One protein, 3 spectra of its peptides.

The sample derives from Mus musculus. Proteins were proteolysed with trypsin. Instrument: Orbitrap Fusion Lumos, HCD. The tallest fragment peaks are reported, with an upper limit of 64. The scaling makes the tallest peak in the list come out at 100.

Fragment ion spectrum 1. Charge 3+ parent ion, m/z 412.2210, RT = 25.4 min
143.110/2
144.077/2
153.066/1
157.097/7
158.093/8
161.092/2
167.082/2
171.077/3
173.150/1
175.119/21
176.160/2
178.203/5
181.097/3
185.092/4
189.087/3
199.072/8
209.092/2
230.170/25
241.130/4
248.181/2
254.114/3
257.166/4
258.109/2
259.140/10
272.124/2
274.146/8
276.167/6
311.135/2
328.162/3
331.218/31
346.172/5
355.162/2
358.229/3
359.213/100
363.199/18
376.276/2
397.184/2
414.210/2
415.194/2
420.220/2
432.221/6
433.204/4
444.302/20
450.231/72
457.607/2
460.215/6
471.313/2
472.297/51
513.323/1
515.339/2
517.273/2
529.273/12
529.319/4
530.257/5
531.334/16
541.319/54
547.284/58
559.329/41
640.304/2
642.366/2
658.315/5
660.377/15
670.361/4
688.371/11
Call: [+229.1629]-ELSEPSSTR
Probability correct: 0.99
Peak labels: 157.097 (internal PS-CO), 158.093 (y1-NH3), 161.092 (internal ST-CO), 167.082 (internal PS-H2O), 171.077 (internal ST-H2O), 175.119 (y1), 185.092 (internal PS), 189.087 (internal ST), 230.170 (whole tag), 254.114 (internal PSS-H2O), 259.140 (y2-NH3), 272.124 (internal PSS), 274.146 (y5 2+), 276.167 (y2), 331.218 (a1), 346.172 (y3-NH3), 359.213 (b1), 363.199 (y3), 432.221 (y4-H2O), 433.204 (y4-NH3), 444.302 (a2), 450.231 (y4), 472.297 (b2), 529.273 (y5-H2O), 530.257 (y5-NH3), 531.334 (a3), 541.319 (b3-H2O), 547.284 (y5), 559.329 (b3), 658.315 (y6-H2O), 660.377 (a4), 670.361 (b4-H2O), 688.371 (b4)

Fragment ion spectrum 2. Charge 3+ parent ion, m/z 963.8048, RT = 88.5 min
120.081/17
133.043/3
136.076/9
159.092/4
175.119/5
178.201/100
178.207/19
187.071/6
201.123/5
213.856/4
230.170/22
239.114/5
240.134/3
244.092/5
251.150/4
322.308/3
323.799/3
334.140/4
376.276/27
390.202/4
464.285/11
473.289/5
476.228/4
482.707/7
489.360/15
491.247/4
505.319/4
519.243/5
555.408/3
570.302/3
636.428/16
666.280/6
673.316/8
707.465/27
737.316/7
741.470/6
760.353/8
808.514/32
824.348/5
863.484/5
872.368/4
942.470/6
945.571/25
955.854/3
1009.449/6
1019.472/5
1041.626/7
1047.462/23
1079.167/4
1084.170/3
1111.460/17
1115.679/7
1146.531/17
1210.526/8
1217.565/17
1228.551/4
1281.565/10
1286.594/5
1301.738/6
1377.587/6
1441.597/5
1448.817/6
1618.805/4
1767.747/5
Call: [+229.1629]-C[+57.0215]EM[+15.9949]ASTGEVAC[+57.0215]FGEGIHTAFLK[+229.1629]
Probability correct: 0.99
Peak labels: 120.081 (immonium F), 133.043 (immonium C(cam)), 187.071 (internal GE), 230.170 (whole tag), 239.114 (internal HT), 244.092 (internal GEG), 251.150 (internal IH), 334.140 (internal FGE), 376.276 (y1), 390.202 (b1), 464.285 (y6-H2O 2+), 473.289 (y6 2+), 489.360 (y2), 491.247 (a2), 519.243 (b2), 636.428 (y3), 666.280 (b3), 673.316 (b4-CH4SO), 707.465 (y4), 737.316 (b4), 760.353 (b5-CH4SO), 808.514 (y5), 824.348 (b5), 942.470 (precursor-CH4SO 3+), 945.571 (y6), 1041.626 (y7-NH3), 1047.462 (b8-CH4SO), 1111.460 (b8), 1115.679 (y8), 1146.531 (b9-CH4SO), 1210.526 (b9), 1217.565 (b10-CH4SO), 1281.565 (b10), 1301.738 (y10), 1441.597 (b11), 1448.817 (y11), 1767.747 (b15-CH4SO)

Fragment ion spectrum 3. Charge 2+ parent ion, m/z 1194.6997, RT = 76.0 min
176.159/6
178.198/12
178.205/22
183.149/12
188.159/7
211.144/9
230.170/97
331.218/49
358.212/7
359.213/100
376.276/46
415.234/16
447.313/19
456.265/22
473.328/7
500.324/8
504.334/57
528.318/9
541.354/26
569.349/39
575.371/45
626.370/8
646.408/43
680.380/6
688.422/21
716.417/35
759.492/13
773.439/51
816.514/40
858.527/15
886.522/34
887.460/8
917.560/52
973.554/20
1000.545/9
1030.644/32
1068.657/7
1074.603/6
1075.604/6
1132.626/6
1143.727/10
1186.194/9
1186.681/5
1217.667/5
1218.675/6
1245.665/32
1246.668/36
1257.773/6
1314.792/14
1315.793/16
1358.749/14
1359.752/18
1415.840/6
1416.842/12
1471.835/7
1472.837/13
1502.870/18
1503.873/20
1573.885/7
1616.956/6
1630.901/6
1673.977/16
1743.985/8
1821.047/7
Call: [+229.1629]-EPLFGISTGNIITGLAAGAK[+229.1629]
Probability correct: 0.99
Peak labels: 183.149 (internal PL-CO), 211.144 (internal PL), 230.170 (whole tag), 331.218 (a1), 358.212 (internal PLF), 359.213 (b1), 376.276 (y1), 415.234 (internal PLFG), 447.313 (y2), 456.265 (b2), 504.334 (y3), 528.318 (internal PLFGI), 541.354 (a3), 569.349 (b3), 575.371 (y4), 646.408 (y5), 688.422 (a4), 716.417 (b4), 759.492 (y6), 773.439 (b5), 816.514 (y7), 858.527 (a6), 886.522 (b6), 917.560 (y8), 973.554 (b7), 1030.644 (y9), 1074.603 (b8), 1075.604 (b8 isotope), 1143.727 (y10), 1186.194 (precursor-NH3 2+), 1217.667 (a10), 1218.675 (a10 isotope), 1245.665 (b10), 1246.668 (b10 isotope), 1257.773 (y11), 1314.792 (y12), 1315.793 (y12 isotope), 1358.749 (b11), 1359.752 (b11 isotope), 1415.840 (y13), 1471.835 (b12), 1502.870 (y14), 1503.873 (y14 isotope)

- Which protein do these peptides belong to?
  Carbamoyl-phosphate synthase [ammonia], mitochondrial (Cps1, Q8C196).

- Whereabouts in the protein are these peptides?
  EPLFGISTGNIITGLAAGAK (288-307), ELSEPSSTR (842-850), CEMASTGEVACFGEGIHTAFLK (1327-1348).

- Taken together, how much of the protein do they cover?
  Coverage = 51/1500 residues = 3%.